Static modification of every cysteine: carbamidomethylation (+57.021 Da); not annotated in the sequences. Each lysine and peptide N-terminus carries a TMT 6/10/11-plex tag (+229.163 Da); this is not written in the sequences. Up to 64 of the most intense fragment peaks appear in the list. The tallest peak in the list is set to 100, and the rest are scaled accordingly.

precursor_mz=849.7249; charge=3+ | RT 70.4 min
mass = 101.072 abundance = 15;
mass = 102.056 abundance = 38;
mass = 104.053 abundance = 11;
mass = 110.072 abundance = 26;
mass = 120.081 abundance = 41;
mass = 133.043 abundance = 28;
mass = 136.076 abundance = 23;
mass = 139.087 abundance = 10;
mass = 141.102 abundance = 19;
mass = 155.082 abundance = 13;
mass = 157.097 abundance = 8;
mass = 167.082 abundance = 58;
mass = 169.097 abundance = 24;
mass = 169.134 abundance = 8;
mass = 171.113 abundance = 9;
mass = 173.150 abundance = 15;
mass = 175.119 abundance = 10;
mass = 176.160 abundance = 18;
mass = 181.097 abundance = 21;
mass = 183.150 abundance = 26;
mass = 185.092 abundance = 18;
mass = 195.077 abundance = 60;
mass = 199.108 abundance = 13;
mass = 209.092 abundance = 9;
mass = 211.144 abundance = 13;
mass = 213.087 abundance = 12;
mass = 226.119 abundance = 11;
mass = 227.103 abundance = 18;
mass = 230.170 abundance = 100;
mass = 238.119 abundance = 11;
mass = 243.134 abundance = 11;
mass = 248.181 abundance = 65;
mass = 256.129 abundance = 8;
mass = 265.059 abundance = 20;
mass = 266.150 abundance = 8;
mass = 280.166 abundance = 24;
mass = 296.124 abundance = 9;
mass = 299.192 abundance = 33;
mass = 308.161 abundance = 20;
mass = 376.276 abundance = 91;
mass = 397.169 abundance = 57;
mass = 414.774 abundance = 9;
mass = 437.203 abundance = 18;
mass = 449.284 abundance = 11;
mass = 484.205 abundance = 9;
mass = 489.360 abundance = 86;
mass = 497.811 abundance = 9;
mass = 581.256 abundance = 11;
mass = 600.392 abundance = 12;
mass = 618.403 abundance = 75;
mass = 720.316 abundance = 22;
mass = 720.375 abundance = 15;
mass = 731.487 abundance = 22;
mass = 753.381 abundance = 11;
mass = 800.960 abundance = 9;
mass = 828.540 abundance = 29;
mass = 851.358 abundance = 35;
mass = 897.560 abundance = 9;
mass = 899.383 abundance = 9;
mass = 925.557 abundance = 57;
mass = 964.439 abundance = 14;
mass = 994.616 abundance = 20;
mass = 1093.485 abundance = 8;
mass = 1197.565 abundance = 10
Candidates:
1) S(+79.97)PPEMLESDCPS(+79.97)PLELK (confidence 0.99)
Mods: phosphorylation on S1 and phosphorylation on S12 | Precursor error: +1.4 ppm | Bond coverage: 10 of 16 | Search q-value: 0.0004 | Stretches of unproven order: P2-E4, S8-S12
Assigned peaks:
mass = 101.072 abundance = 15 assignment = none;
mass = 102.056 abundance = 38 assignment = E immonium;
mass = 104.053 abundance = 11 assignment = M immonium;
mass = 110.072 abundance = 26 assignment = none;
mass = 120.081 abundance = 41 assignment = none;
mass = 133.043 abundance = 28 assignment = C(cam) immonium;
mass = 136.076 abundance = 23 assignment = none;
mass = 139.087 abundance = 10 assignment = none;
mass = 141.102 abundance = 19 assignment = none;
mass = 155.082 abundance = 13 assignment = none;
mass = 157.097 abundance = 8 assignment = none;
mass = 167.082 abundance = 58 assignment = none;
mass = 169.097 abundance = 24 assignment = none;
mass = 169.134 abundance = 8 assignment = none;
mass = 171.113 abundance = 9 assignment = none;
mass = 173.150 abundance = 15 assignment = none;
mass = 175.119 abundance = 10 assignment = none;
mass = 176.160 abundance = 18 assignment = none;
mass = 181.097 abundance = 21 assignment = none;
mass = 183.150 abundance = 26 assignment = none;
mass = 185.092 abundance = 18 assignment = none;
mass = 195.077 abundance = 60 assignment = none;
mass = 199.108 abundance = 13 assignment = none;
mass = 209.092 abundance = 9 assignment = none;
mass = 211.144 abundance = 13 assignment = none;
mass = 213.087 abundance = 12 assignment = none;
mass = 226.119 abundance = 11 assignment = none;
mass = 227.103 abundance = 18 assignment = none;
mass = 230.170 abundance = 100 assignment = tag ion;
mass = 238.119 abundance = 11 assignment = none;
mass = 243.134 abundance = 11 assignment = none;
mass = 248.181 abundance = 65 assignment = none;
mass = 256.129 abundance = 8 assignment = none;
mass = 265.059 abundance = 20 assignment = none;
mass = 266.150 abundance = 8 assignment = none;
mass = 280.166 abundance = 24 assignment = none;
mass = 296.124 abundance = 9 assignment = none;
mass = 299.192 abundance = 33 assignment = none;
mass = 308.161 abundance = 20 assignment = none;
mass = 376.276 abundance = 91 assignment = y1;
mass = 397.169 abundance = 57 assignment = b1;
mass = 414.774 abundance = 9 assignment = y5++;
mass = 437.203 abundance = 18 assignment = none;
mass = 449.284 abundance = 11 assignment = y6-H3PO4++;
mass = 484.205 abundance = 9 assignment = none;
mass = 489.360 abundance = 86 assignment = y2;
mass = 497.811 abundance = 9 assignment = y7-H3PO4++;
mass = 581.256 abundance = 11 assignment = none;
mass = 600.392 abundance = 12 assignment = y3-H2O;
mass = 618.403 abundance = 75 assignment = y3;
mass = 720.316 abundance = 22 assignment = b4;
mass = 720.375 abundance = 15 assignment = none;
mass = 731.487 abundance = 22 assignment = y4;
mass = 753.381 abundance = 11 assignment = b5-H3PO4;
mass = 800.960 abundance = 9 assignment = none;
mass = 828.540 abundance = 29 assignment = y5;
mass = 851.358 abundance = 35 assignment = b5;
mass = 897.560 abundance = 9 assignment = y6-H3PO4;
mass = 899.383 abundance = 9 assignment = none;
mass = 925.557 abundance = 57 assignment = none;
mass = 964.439 abundance = 14 assignment = b6;
mass = 994.616 abundance = 20 assignment = y7-H3PO4;
mass = 1093.485 abundance = 8 assignment = b7;
mass = 1197.565 abundance = 10 assignment = b9-H3PO4

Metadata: The material is from Mus musculus. The sample: method: TMT labelled, phosphopeptide enrichment, LC-MS/MS. Proteins were cut into peptides with trypsin. Frag. method: HCD.